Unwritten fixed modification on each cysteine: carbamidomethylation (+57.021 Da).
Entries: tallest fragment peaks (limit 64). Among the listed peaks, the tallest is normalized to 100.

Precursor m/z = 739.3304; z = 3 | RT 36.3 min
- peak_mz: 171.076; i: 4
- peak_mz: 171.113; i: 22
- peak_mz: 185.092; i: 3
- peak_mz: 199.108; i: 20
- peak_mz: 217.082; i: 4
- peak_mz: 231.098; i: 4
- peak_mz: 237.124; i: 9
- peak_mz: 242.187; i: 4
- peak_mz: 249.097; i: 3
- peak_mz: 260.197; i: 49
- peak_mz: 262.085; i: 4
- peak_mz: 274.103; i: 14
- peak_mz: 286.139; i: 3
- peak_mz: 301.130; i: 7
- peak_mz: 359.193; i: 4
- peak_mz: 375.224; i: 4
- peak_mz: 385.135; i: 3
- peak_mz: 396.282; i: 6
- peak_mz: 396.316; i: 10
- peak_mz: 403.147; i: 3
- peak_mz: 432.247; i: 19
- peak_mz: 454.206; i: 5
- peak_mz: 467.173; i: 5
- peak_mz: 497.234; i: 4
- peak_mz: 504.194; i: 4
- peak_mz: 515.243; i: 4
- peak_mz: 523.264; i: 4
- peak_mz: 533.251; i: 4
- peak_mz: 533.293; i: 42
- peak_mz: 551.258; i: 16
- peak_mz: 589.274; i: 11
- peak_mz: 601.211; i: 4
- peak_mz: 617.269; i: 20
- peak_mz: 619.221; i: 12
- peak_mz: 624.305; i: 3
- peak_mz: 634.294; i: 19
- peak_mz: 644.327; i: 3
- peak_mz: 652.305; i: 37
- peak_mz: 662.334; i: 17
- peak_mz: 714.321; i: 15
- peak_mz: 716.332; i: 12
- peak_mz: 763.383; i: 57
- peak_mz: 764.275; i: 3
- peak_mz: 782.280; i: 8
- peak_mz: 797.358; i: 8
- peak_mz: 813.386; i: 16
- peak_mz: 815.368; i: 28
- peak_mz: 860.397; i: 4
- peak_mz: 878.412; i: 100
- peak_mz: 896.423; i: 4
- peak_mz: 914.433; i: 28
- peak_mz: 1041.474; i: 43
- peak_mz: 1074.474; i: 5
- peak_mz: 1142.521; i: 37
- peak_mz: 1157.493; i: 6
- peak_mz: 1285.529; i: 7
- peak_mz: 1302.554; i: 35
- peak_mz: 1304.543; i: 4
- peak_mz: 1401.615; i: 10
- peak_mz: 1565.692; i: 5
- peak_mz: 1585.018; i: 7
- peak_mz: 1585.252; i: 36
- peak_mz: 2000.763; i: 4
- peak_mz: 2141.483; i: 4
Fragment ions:
* 260.197 = y2
* 375.224 = y3
* 432.247 = y4
* 533.293 = y5
* 662.334 = y6
* 763.383 = y7
* 878.412 = y8
* 1041.474 = y9
* 1142.521 = y10
* 1302.554 = y11
* 1401.615 = y12
* 199.108 = b2
* 286.139 = b3
* 515.243 = b5
* 652.305 = b6
* 815.368 = b7
* 914.433 = b8
* 1074.474 = b9
* 242.187 = y2-H2O
* 644.327 = y6-H2O
* 860.397 = y8-H2O
* 1285.529 = y11-NH3
* 497.234 = b5-H2O
* 634.294 = b6-H2O
* 797.358 = b7-H2O
* 896.423 = b8-H2O
* 1157.493 = b10-H2O
* 171.113 = a2
* 624.305 = a6
* 185.092 = internal PS
* 217.082 = internal DT
* 231.098 = internal TE
* 262.085 = internal CT
* 274.103 = internal TGD
* 301.130 = internal HY
* 403.147 = internal ETGD
* 454.206 = internal STQH
* 551.258 = internal PSTQH
* 714.321 = internal PSTQHY
Peptide candidates: {"TPSTQHYVCTYDTETGDIK": 0.99}
Monoisotopic mass: 2214.9739 Da; Precursor mass error: -2.1 ppm; Bond coverage: 15 of 18; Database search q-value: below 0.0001; Source protein: Titin (A0A5K4F423); Residues: 7866-7884; Protein's organism: Schistosoma mansoni; Measured neutral mass: 2214.969 Da; Residues the ladder does not order: T1-P2, T4-Q5, I18-K19

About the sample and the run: The biological material was derived from Schistosoma mansoni. Recorded for this sample: material: esophageal fragment; time: adult, 45 days after mouse infection. The protease here was trypsin.